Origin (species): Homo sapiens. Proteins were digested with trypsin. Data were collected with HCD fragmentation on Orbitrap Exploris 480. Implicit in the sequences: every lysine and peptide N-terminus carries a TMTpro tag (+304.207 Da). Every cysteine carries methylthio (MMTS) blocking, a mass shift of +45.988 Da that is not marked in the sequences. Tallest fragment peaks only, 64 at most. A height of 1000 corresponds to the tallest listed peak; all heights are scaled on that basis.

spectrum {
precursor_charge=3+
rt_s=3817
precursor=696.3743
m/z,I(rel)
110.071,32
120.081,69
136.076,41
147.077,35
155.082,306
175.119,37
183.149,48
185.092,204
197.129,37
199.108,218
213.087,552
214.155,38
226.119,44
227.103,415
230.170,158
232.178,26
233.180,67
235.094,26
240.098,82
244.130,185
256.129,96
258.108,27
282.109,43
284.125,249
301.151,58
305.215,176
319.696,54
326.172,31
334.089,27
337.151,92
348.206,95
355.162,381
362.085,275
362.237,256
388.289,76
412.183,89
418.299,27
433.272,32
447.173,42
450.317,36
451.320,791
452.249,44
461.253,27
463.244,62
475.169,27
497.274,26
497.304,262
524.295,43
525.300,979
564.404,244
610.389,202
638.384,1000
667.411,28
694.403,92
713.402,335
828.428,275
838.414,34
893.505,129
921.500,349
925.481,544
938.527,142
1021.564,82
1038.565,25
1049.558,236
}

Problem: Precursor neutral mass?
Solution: Applying (m/z − 1.00728) × 3 yields 2086.101 Da.

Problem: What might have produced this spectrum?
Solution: GYLGPEQLPDCLK (99%)

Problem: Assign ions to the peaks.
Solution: 638.384 (b3+) | 525.300 (b2+) | 451.320 (y1+) | 213.087 (internal-PD) | 925.481 (y5+) | 227.103 (internal-PE) | 355.162 (internal-PEQ) | 921.500 (b6+) | 713.402 (y3+) | 155.082 (internal-GP) | 362.085 (internal-PDC) | 828.428 (y4+) | 497.304 (a2+) | 362.237 (b1+) | 284.125 (internal-GPE) | 564.404 (y2+) | 1049.558 (b7+) | 199.108 (internal-PE-CO) | 185.092 (internal-PD-CO) | 610.389 (a3+) | 305.215 (whole tag) | 893.505 (a6+) | 337.151 (internal-PEQ-H2O) | 412.183 (internal-GPEQ) | 1021.564 (a7+) | 240.098 (internal-EQ-H2O) | 463.244 (y5++) | 136.076 (imm Y) | 326.172 (internal-LPD) | 475.169 (internal-LPDC) | 258.108 (internal-EQ) | 1038.565 (y6+)

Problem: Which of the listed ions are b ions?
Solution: b1, b2, b3, b6 and b7.

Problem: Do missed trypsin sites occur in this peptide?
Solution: None.

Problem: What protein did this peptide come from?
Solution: Malate dehydrogenase, mitochondrial (MDH2, P40926), residues 79 to 91.